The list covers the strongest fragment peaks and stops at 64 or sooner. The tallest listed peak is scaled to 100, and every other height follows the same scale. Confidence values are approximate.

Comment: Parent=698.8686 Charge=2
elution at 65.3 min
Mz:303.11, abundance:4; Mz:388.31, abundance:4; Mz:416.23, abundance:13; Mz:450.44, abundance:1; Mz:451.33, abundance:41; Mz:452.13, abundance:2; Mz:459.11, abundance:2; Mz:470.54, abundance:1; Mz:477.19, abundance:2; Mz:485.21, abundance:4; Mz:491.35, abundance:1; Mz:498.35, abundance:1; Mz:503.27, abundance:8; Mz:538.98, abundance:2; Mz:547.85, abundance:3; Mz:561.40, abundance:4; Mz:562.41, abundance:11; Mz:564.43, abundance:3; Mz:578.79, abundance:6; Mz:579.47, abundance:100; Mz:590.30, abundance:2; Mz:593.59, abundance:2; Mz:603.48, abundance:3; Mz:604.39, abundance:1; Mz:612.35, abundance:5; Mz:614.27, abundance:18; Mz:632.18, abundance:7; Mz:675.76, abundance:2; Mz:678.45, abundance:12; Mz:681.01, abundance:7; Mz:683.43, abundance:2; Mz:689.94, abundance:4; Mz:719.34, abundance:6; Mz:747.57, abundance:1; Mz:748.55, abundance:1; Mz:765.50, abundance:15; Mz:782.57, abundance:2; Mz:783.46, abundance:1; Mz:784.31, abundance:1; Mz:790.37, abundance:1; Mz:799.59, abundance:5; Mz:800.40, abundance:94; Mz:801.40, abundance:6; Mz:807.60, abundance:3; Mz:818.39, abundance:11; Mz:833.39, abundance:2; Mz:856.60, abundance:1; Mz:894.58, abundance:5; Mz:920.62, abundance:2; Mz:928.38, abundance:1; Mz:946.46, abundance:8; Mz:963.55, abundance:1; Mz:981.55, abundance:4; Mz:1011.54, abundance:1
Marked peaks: 579.47 = y2 | 800.40 = b7-H2O | 451.33 = y1 | 614.27 = b5-H2O | 765.50 = y4 | 416.23 = b3 | 678.45 = y3 | 818.39 = b7 | 562.41 = y2-NH3 | 946.46 = b8 | 503.27 = b4 | 632.18 = b5 | 719.34 = b6 | 894.58 = y5 | 612.35 = y8 2+ | 388.31 = a3 | 689.94 = parent-H2O 2+ | 561.40 = y2-H2O | 303.11 = b2 | 485.21 = b4-H2O | 981.55 = y6 | 547.85 = y7 2+
First choice: (ac)-MELSESVQK(tmtpro)
Posterior probability: 0.99
Modifications: acetylation on the N-terminus and a TMTpro tag on K9
Formula: C53[13C]7H102N12[15N]2O21S
Precursor mass error: -1.0 ppm
Share of listed intensity explained: 85%
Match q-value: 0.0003
Protein match: COMM domain-containing protein 3 (COMMD3, Q9UBI1)
Residues: 1-9
Precursor neutral mass: 1395.723 Da
Order taken from the database: none

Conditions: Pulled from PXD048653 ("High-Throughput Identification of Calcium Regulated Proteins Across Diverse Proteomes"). The sample comes from Homo sapiens. The sample: strain: HEK293T; material: cell lysate, soluble fraction after heating; treatment: thermal gradient 42-62 °C (PISA); fraction: 3. Proteins were subjected to digestion with trypsin. Fragmentation: CID; instrument: Orbitrap Eclipse. The fragment scans are low resolution (about ±0.5 m/z).